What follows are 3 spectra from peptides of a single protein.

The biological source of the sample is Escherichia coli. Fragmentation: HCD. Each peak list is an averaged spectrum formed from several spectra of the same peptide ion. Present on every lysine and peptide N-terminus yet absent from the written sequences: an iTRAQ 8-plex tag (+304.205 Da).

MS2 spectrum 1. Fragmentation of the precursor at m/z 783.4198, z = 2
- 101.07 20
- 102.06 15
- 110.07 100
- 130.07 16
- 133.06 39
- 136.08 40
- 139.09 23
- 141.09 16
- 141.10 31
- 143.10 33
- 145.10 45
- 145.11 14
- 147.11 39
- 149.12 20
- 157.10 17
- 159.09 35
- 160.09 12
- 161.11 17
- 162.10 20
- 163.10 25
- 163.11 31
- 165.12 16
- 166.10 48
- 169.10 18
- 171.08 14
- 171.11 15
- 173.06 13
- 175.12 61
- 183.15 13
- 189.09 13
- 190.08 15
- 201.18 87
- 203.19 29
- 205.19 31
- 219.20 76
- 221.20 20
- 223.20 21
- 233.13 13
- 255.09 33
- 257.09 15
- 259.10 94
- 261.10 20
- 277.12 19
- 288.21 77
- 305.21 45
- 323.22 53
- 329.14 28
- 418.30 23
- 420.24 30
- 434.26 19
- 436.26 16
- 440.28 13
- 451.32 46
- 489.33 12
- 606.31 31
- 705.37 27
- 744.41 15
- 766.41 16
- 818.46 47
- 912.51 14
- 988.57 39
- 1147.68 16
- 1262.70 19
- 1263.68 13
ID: EGDVLLGISTSGN
Probability correct: 99%
Close rivals: none
Fragment annotation:
- 101.07 20 (unassigned)
- 102.06 15 (immonium E)
- 110.07 100 (unassigned)
- 130.07 16 (unassigned)
- 133.06 39 (y1)
- 136.08 40 (unassigned)
- 139.09 23 (unassigned)
- 141.09 16 (unassigned)
- 141.10 31 (unassigned)
- 143.10 33 (unassigned)
- 145.10 45 (unassigned)
- 145.11 14 (unassigned)
- 147.11 39 (unassigned)
- 149.12 20 (unassigned)
- 157.10 17 (unassigned)
- 159.09 35 (unassigned)
- 160.09 12 (unassigned)
- 161.11 17 (unassigned)
- 162.10 20 (unassigned)
- 163.10 25 (unassigned)
- 163.11 31 (unassigned)
- 165.12 16 (unassigned)
- 166.10 48 (unassigned)
- 169.10 18 (unassigned)
- 171.08 14 (unassigned)
- 171.11 15 (unassigned)
- 173.06 13 (y2-17)
- 175.12 61 (unassigned)
- 183.15 13 (unassigned)
- 189.09 13 (unassigned)
- 190.08 15 (y2)
- 201.18 87 (unassigned)
- 203.19 29 (unassigned)
- 205.19 31 (unassigned)
- 219.20 76 (unassigned)
- 221.20 20 (unassigned)
- 223.20 21 (unassigned)
- 233.13 13 (unassigned)
- 255.09 33 (unassigned)
- 257.09 15 (unassigned)
- 259.10 94 (unassigned)
- 261.10 20 (unassigned)
- 277.12 19 (y3)
- 288.21 77 (unassigned)
- 305.21 45 (intact tag)
- 323.22 53 (unassigned)
- 329.14 28 (unassigned)
- 418.30 23 (unassigned)
- 420.24 30 (unassigned)
- 434.26 19 (b1)
- 436.26 16 (unassigned)
- 440.28 13 (unassigned)
- 451.32 46 (unassigned)
- 489.33 12 (unassigned)
- 606.31 31 (b3)
- 705.37 27 (b4)
- 744.41 15 (unassigned)
- 766.41 16 (unassigned)
- 818.46 47 (b5)
- 912.51 14 (unassigned)
- 988.57 39 (b7)
- 1147.68 16 (unassigned)
- 1262.70 19 (unassigned)
- 1263.68 13 (unassigned)

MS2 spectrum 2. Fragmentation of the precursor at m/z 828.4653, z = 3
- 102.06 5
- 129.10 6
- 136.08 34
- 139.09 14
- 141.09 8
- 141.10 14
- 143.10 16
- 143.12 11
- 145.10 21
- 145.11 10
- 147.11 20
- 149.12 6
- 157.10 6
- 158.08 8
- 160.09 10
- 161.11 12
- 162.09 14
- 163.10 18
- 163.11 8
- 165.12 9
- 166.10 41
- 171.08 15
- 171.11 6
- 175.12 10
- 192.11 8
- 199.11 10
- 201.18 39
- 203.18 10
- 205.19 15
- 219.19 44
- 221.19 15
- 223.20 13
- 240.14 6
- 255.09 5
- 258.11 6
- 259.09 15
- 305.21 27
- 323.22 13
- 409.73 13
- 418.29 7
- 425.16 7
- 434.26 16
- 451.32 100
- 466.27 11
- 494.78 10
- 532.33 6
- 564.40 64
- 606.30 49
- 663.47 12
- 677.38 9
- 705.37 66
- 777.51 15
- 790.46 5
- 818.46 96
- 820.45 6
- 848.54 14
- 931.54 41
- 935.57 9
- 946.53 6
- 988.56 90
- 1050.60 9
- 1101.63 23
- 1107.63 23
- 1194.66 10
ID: EGDVLLGISTSGN[Deamidated]SANVIK
Probability correct: 99%
Close rivals: none
Fragment annotation:
- 102.06 5 (immonium E)
- 129.10 6 (unassigned)
- 136.08 34 (unassigned)
- 139.09 14 (unassigned)
- 141.09 8 (unassigned)
- 141.10 14 (unassigned)
- 143.10 16 (unassigned)
- 143.12 11 (LG-28 internal)
- 145.10 21 (unassigned)
- 145.11 10 (unassigned)
- 147.11 20 (unassigned)
- 149.12 6 (unassigned)
- 157.10 6 (unassigned)
- 158.08 8 (unassigned)
- 160.09 10 (unassigned)
- 161.11 12 (unassigned)
- 162.09 14 (unassigned)
- 163.10 18 (unassigned)
- 163.11 8 (unassigned)
- 165.12 9 (unassigned)
- 166.10 41 (unassigned)
- 171.08 15 (unassigned)
- 171.11 6 (LG internal)
- 175.12 10 (unassigned)
- 192.11 8 (unassigned)
- 199.11 10 (unassigned)
- 201.18 39 (unassigned)
- 203.18 10 (unassigned)
- 205.19 15 (unassigned)
- 219.19 44 (unassigned)
- 221.19 15 (unassigned)
- 223.20 13 (unassigned)
- 240.14 6 (unassigned)
- 255.09 5 (unassigned)
- 258.11 6 (unassigned)
- 259.09 15 (unassigned)
- 305.21 27 (intact tag)
- 323.22 13 (unassigned)
- 409.73 13 (unassigned)
- 418.29 7 (unassigned)
- 425.16 7 (unassigned)
- 434.26 16 (b1)
- 451.32 100 (y1)
- 466.27 11 (unassigned)
- 494.78 10 (unassigned)
- 532.33 6 (unassigned)
- 564.40 64 (y2)
- 606.30 49 (b3)
- 663.47 12 (y3)
- 677.38 9 (a4)
- 705.37 66 (b4)
- 777.51 15 (y4)
- 790.46 5 (a5)
- 818.46 96 (b5)
- 820.45 6 (unassigned)
- 848.54 14 (y5)
- 931.54 41 (b6)
- 935.57 9 (y6)
- 946.53 6 (unassigned)
- 988.56 90 (b7)
- 1050.60 9 (y7)
- 1101.63 23 (b8)
- 1107.63 23 (y8)
- 1194.66 10 (y9)

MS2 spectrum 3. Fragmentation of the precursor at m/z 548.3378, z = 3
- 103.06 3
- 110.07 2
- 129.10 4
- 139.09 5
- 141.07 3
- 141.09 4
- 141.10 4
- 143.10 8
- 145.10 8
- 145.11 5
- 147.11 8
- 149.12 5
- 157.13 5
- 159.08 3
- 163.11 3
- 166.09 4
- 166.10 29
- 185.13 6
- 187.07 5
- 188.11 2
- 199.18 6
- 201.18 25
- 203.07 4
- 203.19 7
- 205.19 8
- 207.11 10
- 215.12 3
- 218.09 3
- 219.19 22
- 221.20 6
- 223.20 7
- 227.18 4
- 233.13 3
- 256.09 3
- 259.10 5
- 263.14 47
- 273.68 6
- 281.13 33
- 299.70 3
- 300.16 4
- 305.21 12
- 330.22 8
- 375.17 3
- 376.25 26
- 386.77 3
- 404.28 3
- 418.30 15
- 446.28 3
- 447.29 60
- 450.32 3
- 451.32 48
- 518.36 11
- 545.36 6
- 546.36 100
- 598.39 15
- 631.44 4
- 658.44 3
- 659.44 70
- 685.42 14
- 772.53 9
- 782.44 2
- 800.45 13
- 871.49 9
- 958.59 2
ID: AAVLLADSFK
Probability correct: 99%
Close rivals: none
Fragment annotation:
- 103.06 3 (unassigned)
- 110.07 2 (unassigned)
- 129.10 4 (unassigned)
- 139.09 5 (unassigned)
- 141.07 3 (unassigned)
- 141.09 4 (unassigned)
- 141.10 4 (unassigned)
- 143.10 8 (unassigned)
- 145.10 8 (unassigned)
- 145.11 5 (unassigned)
- 147.11 8 (unassigned)
- 149.12 5 (unassigned)
- 157.13 5 (LA-28 internal)
- 159.08 3 (AD-28 internal)
- 163.11 3 (unassigned)
- 166.09 4 (unassigned)
- 166.10 29 (unassigned)
- 185.13 6 (LA internal)
- 187.07 5 (AD internal)
- 188.11 2 (unassigned)
- 199.18 6 (LL-28 internal)
- 201.18 25 (unassigned)
- 203.07 4 (DS internal)
- 203.19 7 (unassigned)
- 205.19 8 (unassigned)
- 207.11 10 (unassigned)
- 215.12 3 (unassigned)
- 218.09 3 (unassigned)
- 219.19 22 (unassigned)
- 221.20 6 (unassigned)
- 223.20 7 (unassigned)
- 227.18 4 (LL internal)
- 233.13 3 (unassigned)
- 256.09 3 (unassigned)
- 259.10 5 (unassigned)
- 263.14 47 (unassigned)
- 273.68 6 (unassigned)
- 281.13 33 (unassigned)
- 299.70 3 (y2^2+)
- 300.16 4 (LAD internal)
- 305.21 12 (intact tag)
- 330.22 8 (unassigned)
- 375.17 3 (unassigned)
- 376.25 26 (b1)
- 386.77 3 (unassigned)
- 404.28 3 (unassigned)
- 418.30 15 (unassigned)
- 446.28 3 (unassigned)
- 447.29 60 (b2)
- 450.32 3 (unassigned)
- 451.32 48 (y1)
- 518.36 11 (a3)
- 545.36 6 (unassigned)
- 546.36 100 (b3)
- 598.39 15 (y2)
- 631.44 4 (a4)
- 658.44 3 (unassigned)
- 659.44 70 (b4)
- 685.42 14 (y3)
- 772.53 9 (b5)
- 782.44 2 (y4-18)
- 800.45 13 (y4)
- 871.49 9 (y5)
- 958.59 2 (b7)

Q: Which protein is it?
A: Phosphoheptose isomerase (gmhA, P63224).

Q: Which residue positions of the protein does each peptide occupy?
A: AAVLLADSFK (33-42), EGDVLLGISTSGN (111-123), EGDVLLGISTSGNSANVIK (111-129).

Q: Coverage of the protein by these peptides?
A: Of 192 residues, they cover 29 (15%).